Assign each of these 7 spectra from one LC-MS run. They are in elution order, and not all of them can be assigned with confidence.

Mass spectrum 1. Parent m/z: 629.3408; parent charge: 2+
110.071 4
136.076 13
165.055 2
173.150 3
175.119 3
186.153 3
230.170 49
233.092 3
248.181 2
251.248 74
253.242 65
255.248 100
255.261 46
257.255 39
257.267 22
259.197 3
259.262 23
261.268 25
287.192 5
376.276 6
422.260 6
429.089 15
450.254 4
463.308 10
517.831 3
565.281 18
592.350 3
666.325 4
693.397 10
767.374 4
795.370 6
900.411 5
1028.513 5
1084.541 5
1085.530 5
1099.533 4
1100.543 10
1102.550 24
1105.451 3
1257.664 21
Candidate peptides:
* [+229.1629]-GYDTESK[+229.1629] | fairly high, 85%
PTMs: a TMT 6/10/11-plex tag on the N-terminus and a TMT 6/10/11-plex tag on K7
Chemical formula: C49[13C]8H90N10[15N]2O19
Monoisotopic mass: 1256.6654 Da
Specificity: one end was not made by the enzyme
Identified fragments: 136.076 immonium Y, 230.170 tag ion, 259.197 a1, 287.192 b1, 376.276 y1, 422.260 a2, 450.254 b2, 463.308 y2, 565.281 b3, 592.350 y3, 666.325 b4, 693.397 y4, 767.374 a5, 795.370 b5, 1257.664 parent

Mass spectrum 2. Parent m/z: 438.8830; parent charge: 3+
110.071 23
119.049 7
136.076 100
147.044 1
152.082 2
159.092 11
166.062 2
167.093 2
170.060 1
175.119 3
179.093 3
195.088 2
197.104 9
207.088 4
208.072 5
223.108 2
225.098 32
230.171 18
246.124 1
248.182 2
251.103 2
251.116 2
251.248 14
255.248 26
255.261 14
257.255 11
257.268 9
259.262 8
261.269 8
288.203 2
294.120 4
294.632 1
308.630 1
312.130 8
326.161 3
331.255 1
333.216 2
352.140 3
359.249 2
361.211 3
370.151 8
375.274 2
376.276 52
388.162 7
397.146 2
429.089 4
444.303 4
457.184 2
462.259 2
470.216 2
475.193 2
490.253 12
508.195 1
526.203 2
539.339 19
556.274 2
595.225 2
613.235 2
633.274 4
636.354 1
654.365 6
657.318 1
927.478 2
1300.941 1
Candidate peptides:
* YSHSWDYK[+229.1629] | high, 99%
PTMs: a TMT 6/10/11-plex tag on K8
Chemical formula: C59[13C]4H84N13[15N]O17
Monoisotopic mass: 1313.6243 Da
Identified fragments: 110.071 immonium H, 136.076 immonium Y, 159.092 immonium W, 197.104 int SH-CO, 207.088 int SH-H2O, 223.108 a2, 225.098 int SH, 230.171 tag ion, 251.103 b2, 294.120 int SHS-H2O, 312.130 int SHS, 359.249 y1-NH3, 370.151 b3-H2O, 376.276 y1, 388.162 b3, 457.184 b4-H2O, 475.193 b4, 526.203 int HSWD, 539.339 y2, 636.354 y3-H2O, 654.365 y3, 927.478 y5

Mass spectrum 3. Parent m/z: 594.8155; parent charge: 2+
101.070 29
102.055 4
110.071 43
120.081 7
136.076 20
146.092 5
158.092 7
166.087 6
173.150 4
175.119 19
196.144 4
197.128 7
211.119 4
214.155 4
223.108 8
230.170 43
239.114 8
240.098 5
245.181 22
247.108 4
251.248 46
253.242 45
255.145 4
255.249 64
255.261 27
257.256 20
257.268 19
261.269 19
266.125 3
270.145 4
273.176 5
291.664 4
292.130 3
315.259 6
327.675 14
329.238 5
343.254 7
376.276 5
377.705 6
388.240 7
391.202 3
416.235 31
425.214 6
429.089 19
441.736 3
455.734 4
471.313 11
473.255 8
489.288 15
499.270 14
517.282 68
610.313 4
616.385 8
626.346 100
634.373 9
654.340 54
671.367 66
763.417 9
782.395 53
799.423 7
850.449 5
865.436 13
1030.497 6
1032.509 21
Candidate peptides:
* [+229.1629]-IQYESYR selected as M+1 | medium, 75%
Identified fragments: 101.070 immonium Q, 102.055 immonium E, 136.076 immonium Y, 158.092 y1-NH3, 175.119 y1, 230.170 tag ion, 315.259 a1, 343.254 b1, 425.214 y3, 471.313 b2, 634.373 b3, 763.417 b4, 850.449 b5

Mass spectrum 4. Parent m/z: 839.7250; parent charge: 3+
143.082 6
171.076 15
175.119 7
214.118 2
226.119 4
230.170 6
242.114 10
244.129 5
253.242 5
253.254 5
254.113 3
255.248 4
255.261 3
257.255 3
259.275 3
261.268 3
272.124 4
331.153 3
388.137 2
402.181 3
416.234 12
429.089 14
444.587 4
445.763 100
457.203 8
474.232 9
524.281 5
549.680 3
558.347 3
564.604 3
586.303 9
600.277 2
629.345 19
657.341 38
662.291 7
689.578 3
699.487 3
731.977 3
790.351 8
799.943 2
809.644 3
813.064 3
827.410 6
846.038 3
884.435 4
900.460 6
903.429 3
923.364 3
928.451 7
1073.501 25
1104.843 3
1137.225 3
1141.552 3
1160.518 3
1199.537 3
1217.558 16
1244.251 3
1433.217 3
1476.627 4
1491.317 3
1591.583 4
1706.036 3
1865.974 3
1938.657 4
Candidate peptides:
* [+229.1629]-GEP[+15.9949]GAP[+15.9949]GTP[+15.9949]GAMGSP[+15.9949]GLQGMP[+15.9949]GER | medium, 65%
* [+229.1629]-GEP[+15.9949]GAP[+15.9949]GTPGAM[+15.9949]GSP[+15.9949]GLQGMP[+15.9949]GER | very low, 5%
Identified fragments (best match): 175.119 y1, 230.170 tag ion, 242.114 int P[+15.9949]GA, 254.113 int P[+15.9949]GT-H2O, 272.124 int P[+15.9949]GT, 416.234 b2, 457.203 y4-NH3, 474.232 y4, 586.303 b4, 600.277 y12-H2O++, 629.345 a5, 657.341 b5, 662.291 y6, 790.351 y7, 827.410 b7, 900.460 a8, 903.429 y8, 928.451 b8, 1073.501 y10, 1199.537 y12-H2O, 1217.558 y12

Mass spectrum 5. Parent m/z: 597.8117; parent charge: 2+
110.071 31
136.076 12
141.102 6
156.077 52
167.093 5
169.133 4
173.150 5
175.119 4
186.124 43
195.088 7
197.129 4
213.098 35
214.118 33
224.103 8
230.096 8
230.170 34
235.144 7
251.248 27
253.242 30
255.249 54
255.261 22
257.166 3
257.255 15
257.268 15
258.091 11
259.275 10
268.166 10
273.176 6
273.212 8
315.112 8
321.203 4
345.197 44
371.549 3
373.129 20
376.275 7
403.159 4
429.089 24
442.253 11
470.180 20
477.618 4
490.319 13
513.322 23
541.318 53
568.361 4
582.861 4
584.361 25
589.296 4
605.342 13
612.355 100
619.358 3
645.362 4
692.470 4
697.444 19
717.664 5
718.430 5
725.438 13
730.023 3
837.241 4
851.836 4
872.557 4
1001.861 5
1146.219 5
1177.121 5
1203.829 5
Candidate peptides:
* [+229.1629]-DPVAIPC[+57.0215]GH | high, 99%
PTMs: a TMT 6/10/11-plex tag on the N-terminus and carbamidomethylation on C7
Chemical formula: C49[13C]4H84N13[15N]O15S
Monoisotopic mass: 1193.6066 Da
Specificity: one end was not made by the enzyme
Identified fragments: 110.071 immonium H, 156.077 y1, 169.133 int PV-CO, 195.088 y2-H2O, 197.129 int PV, 213.098 y2, 230.096 int PC[+57.0215]-CO, 230.170 tag ion, 258.091 int PC[+57.0215], 268.166 int PVA, 315.112 int PC[+57.0215]G, 345.197 b1, 373.129 y3, 442.253 b2, 470.180 y4, 513.322 a3, 541.318 b3, 584.361 a4, 589.296 parent-NH3++, 612.355 b4, 697.444 a5, 725.438 b5

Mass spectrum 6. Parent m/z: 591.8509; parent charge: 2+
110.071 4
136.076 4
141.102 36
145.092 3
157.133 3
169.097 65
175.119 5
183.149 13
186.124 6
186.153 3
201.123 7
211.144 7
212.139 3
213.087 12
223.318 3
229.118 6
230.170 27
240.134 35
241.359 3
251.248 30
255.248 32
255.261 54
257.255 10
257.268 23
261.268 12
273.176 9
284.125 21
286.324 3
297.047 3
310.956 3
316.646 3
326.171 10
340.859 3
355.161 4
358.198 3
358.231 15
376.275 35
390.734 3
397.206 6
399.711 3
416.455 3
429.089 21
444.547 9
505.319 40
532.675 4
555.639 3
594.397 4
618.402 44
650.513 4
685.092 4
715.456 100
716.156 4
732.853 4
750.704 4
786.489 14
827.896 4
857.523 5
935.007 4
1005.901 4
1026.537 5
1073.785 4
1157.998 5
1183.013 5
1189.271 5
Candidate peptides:
* IDPAAPLEK[+229.1629] | high, 99%
PTMs: a TMT 6/10/11-plex tag on K9
Chemical formula: C51[13C]4H92N11[15N]O16
Monoisotopic mass: 1181.6859 Da
Identified fragments: 201.123 a2, 229.118 b2, 230.170 tag ion, 240.134 int PAA, 284.125 int DPA, 326.171 b3, 355.161 int DPAA, 358.231 y4++, 376.275 y1, 397.206 b4, 505.319 y2, 618.402 y3, 715.456 y4, 786.489 y5, 857.523 y6

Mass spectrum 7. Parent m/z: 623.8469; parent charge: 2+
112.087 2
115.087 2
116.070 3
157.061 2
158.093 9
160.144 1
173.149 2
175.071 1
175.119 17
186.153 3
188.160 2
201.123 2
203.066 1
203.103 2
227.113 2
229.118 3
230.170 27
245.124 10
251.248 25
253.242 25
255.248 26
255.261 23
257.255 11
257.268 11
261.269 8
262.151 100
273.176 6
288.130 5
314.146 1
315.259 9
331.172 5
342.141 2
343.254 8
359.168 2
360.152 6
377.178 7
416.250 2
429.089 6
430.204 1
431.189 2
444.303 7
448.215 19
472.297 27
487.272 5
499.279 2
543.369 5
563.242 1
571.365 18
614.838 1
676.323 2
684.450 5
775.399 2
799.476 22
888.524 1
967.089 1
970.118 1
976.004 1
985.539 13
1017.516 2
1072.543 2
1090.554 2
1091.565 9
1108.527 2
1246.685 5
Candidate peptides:
* [+229.1629]-LEVLDAN[+0.9840]SR | high, 99%
PTMs: a TMT 6/10/11-plex tag on the N-terminus and deamidation on N7
Chemical formula: C50[13C]4H92N13[15N]O19
Monoisotopic mass: 1245.6768 Da
Identified fragments: 112.087 immonium R-NH3, 158.093 y1-NH3, 175.071 int N[+0.9840]S-CO, 175.119 y1, 201.123 int EV-CO, 203.066 int N[+0.9840]S, 229.118 int EV, 230.170 tag ion, 245.124 y2-NH3, 262.151 y2, 315.259 a1, 343.254 b1, 359.168 y3-H2O, 360.152 y3-NH3, 377.178 y3, 430.204 y4-H2O, 431.189 y4-NH3, 444.303 a2, 448.215 y4, 472.297 b2, 543.369 a3, 563.242 y5, 571.365 b3, 614.838 parent-H2O++, 676.323 y6, 684.450 b4, 775.399 y7, 799.476 b5, 985.539 b7, 1246.685 parent

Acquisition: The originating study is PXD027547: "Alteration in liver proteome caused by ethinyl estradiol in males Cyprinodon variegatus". Source organism: Cyprinodon variegatus. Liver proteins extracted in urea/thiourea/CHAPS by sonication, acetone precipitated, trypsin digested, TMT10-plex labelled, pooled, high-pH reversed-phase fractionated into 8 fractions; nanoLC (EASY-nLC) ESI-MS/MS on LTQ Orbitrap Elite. Recorded for this sample: run type: fraction series; material: liver; sex: male; TMT mix: 5 ethinyl estradiol 100 ng/L pools and 5 solvent control (DMSO) pools; time: 7 days exposure. enzyme=trypsin. Note that the instrument was LTQ Orbitrap Elite.